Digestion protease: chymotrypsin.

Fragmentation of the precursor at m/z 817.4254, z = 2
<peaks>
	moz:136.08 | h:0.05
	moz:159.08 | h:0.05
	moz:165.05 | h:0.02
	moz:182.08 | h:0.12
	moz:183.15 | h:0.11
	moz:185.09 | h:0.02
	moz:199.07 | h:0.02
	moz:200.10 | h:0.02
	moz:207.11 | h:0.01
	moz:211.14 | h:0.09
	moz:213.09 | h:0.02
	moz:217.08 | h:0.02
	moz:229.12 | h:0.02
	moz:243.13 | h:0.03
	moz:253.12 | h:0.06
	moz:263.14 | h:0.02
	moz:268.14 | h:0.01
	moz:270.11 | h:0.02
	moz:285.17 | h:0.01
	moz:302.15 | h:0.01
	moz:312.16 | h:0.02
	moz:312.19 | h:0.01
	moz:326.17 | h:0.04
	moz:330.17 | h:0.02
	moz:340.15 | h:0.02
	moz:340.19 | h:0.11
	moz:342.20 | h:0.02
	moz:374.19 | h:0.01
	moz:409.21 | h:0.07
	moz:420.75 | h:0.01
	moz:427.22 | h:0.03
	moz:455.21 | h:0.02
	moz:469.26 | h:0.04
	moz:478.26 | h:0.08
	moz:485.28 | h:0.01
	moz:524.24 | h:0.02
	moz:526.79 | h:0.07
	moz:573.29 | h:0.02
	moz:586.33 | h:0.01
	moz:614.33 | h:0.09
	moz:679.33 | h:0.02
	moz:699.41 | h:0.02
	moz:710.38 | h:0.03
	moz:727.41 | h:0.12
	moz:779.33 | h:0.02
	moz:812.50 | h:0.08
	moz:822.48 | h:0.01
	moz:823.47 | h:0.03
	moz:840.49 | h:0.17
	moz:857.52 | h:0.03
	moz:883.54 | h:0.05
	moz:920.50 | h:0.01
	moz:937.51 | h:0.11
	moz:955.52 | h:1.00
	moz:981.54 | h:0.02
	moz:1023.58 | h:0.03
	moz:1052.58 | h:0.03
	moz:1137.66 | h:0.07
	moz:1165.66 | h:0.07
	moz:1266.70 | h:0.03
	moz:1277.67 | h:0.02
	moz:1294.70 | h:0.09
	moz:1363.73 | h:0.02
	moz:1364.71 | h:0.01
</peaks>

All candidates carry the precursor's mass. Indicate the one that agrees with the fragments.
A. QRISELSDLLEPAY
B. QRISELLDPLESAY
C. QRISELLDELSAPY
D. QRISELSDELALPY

B

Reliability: 0.99
Peak assignments:
182.08	y1
253.12	y2
340.15	y3
679.33	y6
285.17	b2
485.28	b4
614.33	b5
727.41	b6
840.49	b7
420.75	b7²⁺
955.52	b8
478.26	b8²⁺
1052.58	b9
526.79	b9²⁺
1165.66	b10
1294.70	b11
268.14	b2-NH3
710.38	b6-NH3
822.48	b7-H2O
823.47	b7-NH3
937.51	b8-H2O
469.26	b8-H2O²⁺
1277.67	b11-NH3
1363.73	b12-H2O
1364.71	b12-NH3
586.33	a5
699.41	a6
812.50	a7
1137.66	a10
1266.70	a11
159.08	internal SA
183.15	internal PL-CO
185.09	internal DP-CO
199.07	internal SE-H2O
211.14	internal PL
213.09	internal DP
217.08	internal SE
229.12	internal LD
243.13	internal EL
312.16	internal ISE-H2O
326.17	internal LDP
330.17	internal ISE
340.19	internal PLE
342.20	internal LLD
427.22	internal PLES
455.21	internal DPLE
136.08	immonium Y